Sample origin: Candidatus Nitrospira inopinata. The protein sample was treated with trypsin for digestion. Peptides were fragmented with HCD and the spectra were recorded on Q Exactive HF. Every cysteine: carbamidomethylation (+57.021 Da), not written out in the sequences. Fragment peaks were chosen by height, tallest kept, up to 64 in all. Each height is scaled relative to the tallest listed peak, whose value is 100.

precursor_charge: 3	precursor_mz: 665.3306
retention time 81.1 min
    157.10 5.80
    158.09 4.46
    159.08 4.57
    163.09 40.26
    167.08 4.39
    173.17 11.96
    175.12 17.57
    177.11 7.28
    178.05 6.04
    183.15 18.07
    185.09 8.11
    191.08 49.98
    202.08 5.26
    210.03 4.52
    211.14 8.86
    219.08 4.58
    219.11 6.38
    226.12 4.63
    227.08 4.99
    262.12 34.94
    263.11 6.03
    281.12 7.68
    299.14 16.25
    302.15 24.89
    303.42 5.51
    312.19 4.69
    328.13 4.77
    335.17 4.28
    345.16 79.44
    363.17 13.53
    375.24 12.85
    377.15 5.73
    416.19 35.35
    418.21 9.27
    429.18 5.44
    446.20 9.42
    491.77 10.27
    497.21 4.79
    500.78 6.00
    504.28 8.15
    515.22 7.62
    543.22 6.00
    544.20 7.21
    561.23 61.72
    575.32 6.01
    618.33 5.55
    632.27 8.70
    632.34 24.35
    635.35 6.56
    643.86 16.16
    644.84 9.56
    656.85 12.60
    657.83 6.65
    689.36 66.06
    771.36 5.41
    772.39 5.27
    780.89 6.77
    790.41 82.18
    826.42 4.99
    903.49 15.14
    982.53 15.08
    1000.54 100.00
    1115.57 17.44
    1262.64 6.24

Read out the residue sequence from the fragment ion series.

Precursor m/z 665.3306, charge 3+, neutral mass 1992.970 Da.

From the C-terminus, the y series, with water plus one proton (19.018) as its origin:
y1 175.12: +156.10 = R
y3 375.24: +200.12 = maybe L/I + S, or T + V; order not shown
y4 504.28: +129.04 = E
y5 575.32: +71.04 = A
y6 632.34: +57.02 = G
y7 689.36: +57.02 = G
y8 790.41: +101.05 = T
y9 903.49: +113.08 = L/I
y10 1000.54: +97.05 = P
y11 1115.57: +115.03 = D
y12 1262.64: +147.07 = F
Whole peptide (MH+) minus the last y ion: 731.34 = an unread stretch

b ions in order from the N-terminus, measured from a proton (1.007):
b1 191.08: +190.07 = F with the terminal +43.01
b2 262.12: +71.04 = A
b3 363.17: +101.05 = T

b 363.17 plus y 1262.64 differs from the neutral mass plus two protons by 369.17 = an unread stretch

These steps get as far as [Carbamyl]-FAT(369.17 Da)FDPLTGGAE(200.12 Da)R, leaving the gaps open. Leu and Ile weigh the same, so both are written L.

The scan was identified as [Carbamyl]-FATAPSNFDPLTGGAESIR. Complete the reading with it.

369.17 Da is APSN, whose residues add up to 369.165.
200.12 Da is SI, whose residues add up to 200.116.
Whole peptide: calculated 1992.954 Da, measured 1992.970.

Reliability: 90%
Assignments: 157.10 (internal PS-CO) | 158.09 (y1-NH3) | 159.08 (internal TG) | 163.09 (a1) | 167.08 (internal PS-H2O) | 175.12 (y1) | 183.15 (internal PL-CO) | 185.09 (internal PS) | 191.08 (b1) | 202.08 (internal SN) | 211.14 (internal PL) | 262.12 (b2) | 263.11 (internal FD) | 281.12 (internal PSN-H2O) | 299.14 (internal PSN) | 312.19 (internal PLT) | 335.17 (a3) | 345.16 (b3-H2O) | 363.17 (b3) | 375.24 (y3) | 377.15 (internal NFD) | 416.19 (b4-H2O) | 446.20 (internal PSNF) | 491.77 (y10-H2O^2) | 500.78 (y10^2) | 504.28 (y4) | 561.23 (internal PSNFD) | 575.32 (y5) | 632.34 (y6) | 689.36 (y7) | 780.89 (y15^2) | 790.41 (y8) | 903.49 (y9) | 982.53 (y10-H2O) | 1000.54 (y10) | 1115.57 (y11) | 1262.64 (y12)